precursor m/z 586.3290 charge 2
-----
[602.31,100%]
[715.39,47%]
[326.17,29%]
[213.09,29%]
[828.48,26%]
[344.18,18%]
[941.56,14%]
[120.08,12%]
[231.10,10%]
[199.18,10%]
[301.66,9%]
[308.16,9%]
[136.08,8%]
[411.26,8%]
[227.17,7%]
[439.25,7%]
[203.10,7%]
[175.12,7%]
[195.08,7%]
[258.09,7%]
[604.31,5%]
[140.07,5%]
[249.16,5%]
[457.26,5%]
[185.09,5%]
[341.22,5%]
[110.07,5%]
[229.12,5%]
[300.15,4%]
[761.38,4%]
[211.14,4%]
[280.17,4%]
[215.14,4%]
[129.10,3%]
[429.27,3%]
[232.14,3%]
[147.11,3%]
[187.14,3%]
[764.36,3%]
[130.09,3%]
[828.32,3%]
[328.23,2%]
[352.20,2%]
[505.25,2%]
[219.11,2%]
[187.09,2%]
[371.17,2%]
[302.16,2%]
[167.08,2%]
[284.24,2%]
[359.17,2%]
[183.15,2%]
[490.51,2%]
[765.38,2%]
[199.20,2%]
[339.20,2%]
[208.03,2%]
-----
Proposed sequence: ETLILPC[Carbamidomethyl]LGR
Conf.: 99%
Modified residues: carbamidomethylation on C7
Chemical formula: C51H90N14O15S
Mass error: +0.3 ppm
Bond coverage: 7 of 9
Observed mass: 1170.643 Da
Residues the ladder does not order: E1-T2, C7-L8
Assignments:
mz,ion
175.12,y1
232.14,y2
505.25,y4
602.31,y5
301.66,y5 2+
715.39,y6
828.48,y7
941.56,y8
231.10,b2
344.18,b3
457.26,b4
213.09,b2-H2O
326.17,b3-H2O
439.25,b4-H2O
203.10,a2
429.27,a4
183.15,int. LP-CO
187.14,int. TL-CO
199.18,int. LI-CO
211.14,int. LP
215.14,int. TL
227.17,int. LI
258.09,int. PC[Carbamidomethyl]
371.17,int. LPC[Carbamidomethyl]

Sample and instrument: Cleavage enzyme: trypsin. Instrument: Q Exactive (fragmentation by HCD).